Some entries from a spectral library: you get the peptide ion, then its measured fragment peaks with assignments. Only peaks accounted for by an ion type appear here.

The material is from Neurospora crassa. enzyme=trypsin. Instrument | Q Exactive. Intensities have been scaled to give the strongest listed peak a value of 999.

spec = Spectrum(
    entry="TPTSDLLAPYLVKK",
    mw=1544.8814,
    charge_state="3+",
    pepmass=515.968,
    data=[(129.10, 999, "y1-H2O"), (130.09, 244, "y1-NH3"), (136.08, 297, "immonium Y"), (147.11, 375, "y1"), (171.11, 200, "a2"), (199.11, 127, "b2"), (275.21, 192, "y2"), (374.24, 129, "y6^2"), (401.17, 216, "int PTSD"), (473.28, 125, "int PYLV"), (487.36, 154, "y4"), (502.21, 206, "b5"), (514.25, 115, "int PTSDL"), (587.30, 111, "a6"), (597.29, 198, "b6-H2O"), (615.30, 261, "b6"), (650.42, 128, "y5"), (747.48, 274, "y6"), (818.52, 111, "y7")]
)
Confidence in the match: 99%

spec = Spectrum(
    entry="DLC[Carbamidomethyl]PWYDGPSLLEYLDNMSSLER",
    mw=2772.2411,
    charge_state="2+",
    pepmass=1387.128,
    data=[(133.04, 673, "immonium C(cam)"), (136.08, 44, "immonium Y"), (159.09, 195, "immonium W"), (175.12, 307, "y1"), (201.12, 261, "a2"), (229.12, 223, "b2"), (256.14, 844, "int PW-CO"), (284.14, 999, "int PW"), (304.16, 99, "y2"), (389.15, 292, "b3"), (417.24, 55, "y3"), (444.17, 245, "int C[Carbamidomethyl]PW"), (447.20, 228, "int PWY"), (465.17, 61, "int WYD"), (504.28, 214, "y4"), (562.23, 707, "int PWYD"), (591.31, 261, "y5"), (672.27, 55, "b5"), (722.36, 59, "y6"), (836.39, 545, "y7"), (951.42, 281, "y8"), (1064.51, 310, "y9"), (1227.55, 277, "y10"), (1356.59, 190, "y11"), (1469.67, 208, "y12"), (1766.85, 65, "y15")]
)
Confidence in the match: 99%